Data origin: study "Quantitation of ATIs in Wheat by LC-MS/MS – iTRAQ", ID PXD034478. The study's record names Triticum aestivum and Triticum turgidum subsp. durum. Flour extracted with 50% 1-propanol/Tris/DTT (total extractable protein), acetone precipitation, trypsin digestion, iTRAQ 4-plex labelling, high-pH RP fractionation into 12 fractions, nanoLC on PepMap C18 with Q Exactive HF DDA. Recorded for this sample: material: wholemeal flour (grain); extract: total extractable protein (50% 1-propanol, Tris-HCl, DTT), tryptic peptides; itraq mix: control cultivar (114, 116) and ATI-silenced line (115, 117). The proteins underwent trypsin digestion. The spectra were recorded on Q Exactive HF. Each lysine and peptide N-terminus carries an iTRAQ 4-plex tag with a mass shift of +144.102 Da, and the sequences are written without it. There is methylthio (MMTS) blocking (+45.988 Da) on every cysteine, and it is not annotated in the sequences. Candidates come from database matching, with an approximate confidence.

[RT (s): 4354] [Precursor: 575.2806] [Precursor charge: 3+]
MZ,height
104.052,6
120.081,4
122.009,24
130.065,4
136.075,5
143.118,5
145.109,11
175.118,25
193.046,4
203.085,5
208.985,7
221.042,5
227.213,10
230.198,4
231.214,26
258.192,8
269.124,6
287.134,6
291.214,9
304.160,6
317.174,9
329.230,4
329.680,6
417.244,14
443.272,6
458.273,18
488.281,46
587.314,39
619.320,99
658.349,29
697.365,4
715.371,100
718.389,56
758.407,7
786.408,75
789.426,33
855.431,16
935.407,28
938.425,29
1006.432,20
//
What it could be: {"IAEEAGACAVMALER": 0.50, "LAEEAGACAVMALER": 0.50}
Annotated peaks (best match): 104.052 -> M immonium | 145.109 -> cleaved tag | 175.118 -> y1+ | 193.046 -> internal AC-CO | 203.085 -> internal MA | 221.042 -> internal AC | 230.198 -> a1+ | 258.192 -> b1+ | 287.134 -> y2-NH3+ | 304.160 -> y2+ | 329.230 -> b2+ | 417.244 -> y3+ | 458.273 -> b3+ | 488.281 -> y4+ | 587.314 -> b4+ | 619.320 -> y5+ | 658.349 -> b5+ | 697.365 -> b6-H2O+ | 715.371 -> b6+ | 718.389 -> y6+ | 786.408 -> b7+ | 789.426 -> y7+ | 935.407 -> b8+ | 938.425 -> y8+ | 1006.432 -> b9+